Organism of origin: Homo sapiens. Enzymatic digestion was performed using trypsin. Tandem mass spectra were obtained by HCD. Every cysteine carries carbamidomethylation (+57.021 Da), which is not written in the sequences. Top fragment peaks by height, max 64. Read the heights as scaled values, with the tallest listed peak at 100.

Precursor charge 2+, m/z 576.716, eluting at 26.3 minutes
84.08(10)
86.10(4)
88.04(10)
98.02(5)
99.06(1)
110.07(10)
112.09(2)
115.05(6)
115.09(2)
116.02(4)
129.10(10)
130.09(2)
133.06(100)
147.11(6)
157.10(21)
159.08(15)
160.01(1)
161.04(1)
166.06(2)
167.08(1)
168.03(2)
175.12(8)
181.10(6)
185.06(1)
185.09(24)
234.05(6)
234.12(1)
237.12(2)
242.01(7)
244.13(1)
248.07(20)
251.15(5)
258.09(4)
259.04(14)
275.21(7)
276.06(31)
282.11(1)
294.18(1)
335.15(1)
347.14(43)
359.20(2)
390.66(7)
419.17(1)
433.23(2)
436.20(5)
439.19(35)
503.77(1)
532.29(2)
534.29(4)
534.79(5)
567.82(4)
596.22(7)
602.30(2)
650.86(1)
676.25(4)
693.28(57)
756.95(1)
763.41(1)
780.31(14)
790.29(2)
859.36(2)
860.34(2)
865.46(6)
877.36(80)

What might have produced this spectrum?
DCPSPCTCR (confidence 99%)

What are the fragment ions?
a1 88.04
immonium R-NH3 112.09
int PS-CO 157.10
int PS-H2O 167.08
y1 175.12
int PS 185.09
a2 248.07
int CP 258.09
b2 276.06
y2 335.15
y5²⁺ 347.14
y6²⁺ 390.66
y3-NH3 419.17
y3 436.20
y7²⁺ 439.19
y4 596.22
y5-NH3 676.25
y5 693.28
y6 780.31
y7-H2O 859.36
y7-NH3 860.34
y7 877.36

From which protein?
Platelet glycoprotein IX (GP9, P14770), residues 19 to 27.

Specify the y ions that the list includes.
y1, y2, y3, y4, y5, y6 and y7.

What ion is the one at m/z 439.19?
The peak at m/z 439.19 is the ion y7²⁺, which here means the last 7 residues (PSPCTCR), charge 2+.